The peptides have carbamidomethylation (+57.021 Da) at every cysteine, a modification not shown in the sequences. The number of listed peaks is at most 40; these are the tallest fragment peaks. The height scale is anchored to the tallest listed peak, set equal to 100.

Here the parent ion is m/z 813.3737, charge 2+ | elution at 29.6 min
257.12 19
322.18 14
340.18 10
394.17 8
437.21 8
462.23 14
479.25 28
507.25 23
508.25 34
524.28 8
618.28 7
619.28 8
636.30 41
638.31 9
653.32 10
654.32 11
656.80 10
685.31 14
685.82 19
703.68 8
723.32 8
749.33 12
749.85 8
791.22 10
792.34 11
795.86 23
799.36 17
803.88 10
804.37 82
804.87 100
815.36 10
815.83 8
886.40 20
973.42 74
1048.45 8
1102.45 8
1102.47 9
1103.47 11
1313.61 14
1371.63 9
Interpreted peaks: 257.12 is b2, 322.18 is y2, 340.18 is PLE internal, 394.17 is b4-17, 437.21 is y3, 507.25 is b5-17, 508.25 is y4, 524.28 is b5, 618.28 is y5-18, 619.28 is y5-17, 636.30 is b6-17, 653.32 is b6, 656.80 is y11^2, 685.31 is y12^2, 685.82 is y12^2 M+1, 723.32 is b7-17, 749.33 is y13^2, 799.36 is y6, 804.37 is parent-18^2, 804.87 is parent-17^2, 886.40 is y7, 973.42 is y8, 1102.47 is y9, 1103.47 is y9 M+1
Best match: QQGPLESSYQADFR (very high)
PTMs: none
Elemental formula: C70H104N20O25
Calculated monoisotopic mass: 1624.7481 Da
Backbone bonds with an ion: 10 of 13
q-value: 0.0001
Order not fixed by the main ion series: P4-L5, Y9-Q10, F13-R14

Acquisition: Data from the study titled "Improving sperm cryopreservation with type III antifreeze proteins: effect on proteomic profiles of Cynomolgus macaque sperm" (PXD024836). Sample details: organism: Macaca fascicularis; material: sperm. The digesting enzyme was trypsin. MS used: timsTOF Pro.